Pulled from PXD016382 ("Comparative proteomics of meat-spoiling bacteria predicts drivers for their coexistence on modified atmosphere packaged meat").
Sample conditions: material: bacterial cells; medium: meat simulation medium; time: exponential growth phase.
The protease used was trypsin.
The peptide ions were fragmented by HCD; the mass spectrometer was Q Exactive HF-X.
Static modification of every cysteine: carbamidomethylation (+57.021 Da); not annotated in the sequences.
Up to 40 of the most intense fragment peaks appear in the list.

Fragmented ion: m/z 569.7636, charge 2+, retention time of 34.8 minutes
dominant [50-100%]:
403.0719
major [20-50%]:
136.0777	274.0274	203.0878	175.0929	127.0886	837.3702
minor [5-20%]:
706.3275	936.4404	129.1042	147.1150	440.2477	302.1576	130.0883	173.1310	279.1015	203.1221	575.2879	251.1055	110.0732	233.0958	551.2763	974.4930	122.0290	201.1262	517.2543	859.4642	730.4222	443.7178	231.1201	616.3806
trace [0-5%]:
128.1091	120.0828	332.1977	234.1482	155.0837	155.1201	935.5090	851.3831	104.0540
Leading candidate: AMVMMNEQGK, very strong, 99%
Bonds covered: 6 of 9; Protein's organism: Brochothrix thermosphacta
Fragment matches: b2 (203.0878), a2 (175.0929), y7 (837.3702), y6 (706.3275), y8 (936.4404), y1-H2O (129.1042), y1 (147.1150), b3 (302.1576), y1-NH3 (130.0883), y5 (575.2879), y3 (332.1977), Imm-M (104.0540)